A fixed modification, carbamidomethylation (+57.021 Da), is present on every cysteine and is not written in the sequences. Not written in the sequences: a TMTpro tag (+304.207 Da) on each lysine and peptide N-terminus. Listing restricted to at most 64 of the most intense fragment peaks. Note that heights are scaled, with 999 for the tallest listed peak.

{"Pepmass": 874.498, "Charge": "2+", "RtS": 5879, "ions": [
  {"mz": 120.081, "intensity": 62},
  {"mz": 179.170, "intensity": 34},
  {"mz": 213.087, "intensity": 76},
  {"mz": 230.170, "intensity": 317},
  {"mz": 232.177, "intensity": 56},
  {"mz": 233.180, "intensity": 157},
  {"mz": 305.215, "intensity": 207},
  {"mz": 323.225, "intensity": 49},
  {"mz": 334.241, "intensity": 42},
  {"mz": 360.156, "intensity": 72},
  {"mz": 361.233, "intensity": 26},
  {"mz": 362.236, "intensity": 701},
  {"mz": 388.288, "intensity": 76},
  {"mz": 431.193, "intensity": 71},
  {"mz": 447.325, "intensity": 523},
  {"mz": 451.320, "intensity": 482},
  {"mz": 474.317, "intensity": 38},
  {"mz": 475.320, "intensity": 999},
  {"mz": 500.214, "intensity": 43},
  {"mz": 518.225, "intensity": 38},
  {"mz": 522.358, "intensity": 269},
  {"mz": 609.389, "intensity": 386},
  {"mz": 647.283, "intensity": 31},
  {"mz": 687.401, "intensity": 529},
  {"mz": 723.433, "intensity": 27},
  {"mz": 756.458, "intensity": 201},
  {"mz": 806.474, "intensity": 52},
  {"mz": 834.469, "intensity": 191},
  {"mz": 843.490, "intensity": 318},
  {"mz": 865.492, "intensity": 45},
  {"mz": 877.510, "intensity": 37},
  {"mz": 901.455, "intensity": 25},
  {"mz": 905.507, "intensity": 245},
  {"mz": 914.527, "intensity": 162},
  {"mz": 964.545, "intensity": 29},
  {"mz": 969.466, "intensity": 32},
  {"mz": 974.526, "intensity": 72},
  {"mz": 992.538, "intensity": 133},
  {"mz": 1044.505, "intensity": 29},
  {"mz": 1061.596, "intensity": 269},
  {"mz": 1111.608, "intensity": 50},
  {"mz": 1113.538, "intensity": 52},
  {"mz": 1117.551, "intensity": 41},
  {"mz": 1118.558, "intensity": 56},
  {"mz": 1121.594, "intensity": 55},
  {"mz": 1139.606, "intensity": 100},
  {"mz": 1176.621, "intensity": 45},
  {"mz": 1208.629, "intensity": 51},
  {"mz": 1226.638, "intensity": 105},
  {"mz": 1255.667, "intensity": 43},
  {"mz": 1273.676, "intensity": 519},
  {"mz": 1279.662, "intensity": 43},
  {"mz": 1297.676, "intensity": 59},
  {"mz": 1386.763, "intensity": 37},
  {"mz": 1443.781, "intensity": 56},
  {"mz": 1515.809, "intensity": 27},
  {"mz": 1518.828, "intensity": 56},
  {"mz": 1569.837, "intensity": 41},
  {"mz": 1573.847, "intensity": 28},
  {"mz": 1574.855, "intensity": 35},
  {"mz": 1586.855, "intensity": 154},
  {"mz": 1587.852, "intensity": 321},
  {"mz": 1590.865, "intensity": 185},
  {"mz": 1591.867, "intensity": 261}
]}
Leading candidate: GLPDFASFSAK
Confidence: very strong
Molecular formula: C69[13C]14H128N14[15N]4O22
Protein's organism: Homo sapiens
Observed mass: 1746.981 Da
Fragment assignments:
imm. F 120.081
PD internal 213.087
whole tag 305.215
a1 334.241
PDF internal 360.156
b1 362.236
PDFA internal 431.193
a2 447.325
y1 451.320
b2 475.320
PDFAS internal 518.225
y2 522.358
y3 609.389
b4 687.401
y4 756.458
a5 806.474
b5 834.469
y5 843.490
precursor-H2O(2+) 865.492
a6 877.510
b6 905.507
y6 914.527
a7 964.545
b7-H2O 974.526
b7 992.538
y7 1061.596
a8 1111.608
b8-H2O 1121.594
b8 1139.606
y8 1176.621
b9-H2O 1208.629
b9 1226.638
y9-H2O 1255.667
y9 1273.676
b10-H2O 1279.662
b10 1297.676
y10 1386.763

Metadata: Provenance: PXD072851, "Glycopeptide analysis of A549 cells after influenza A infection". enzyme=trypsin. These are HCD spectra.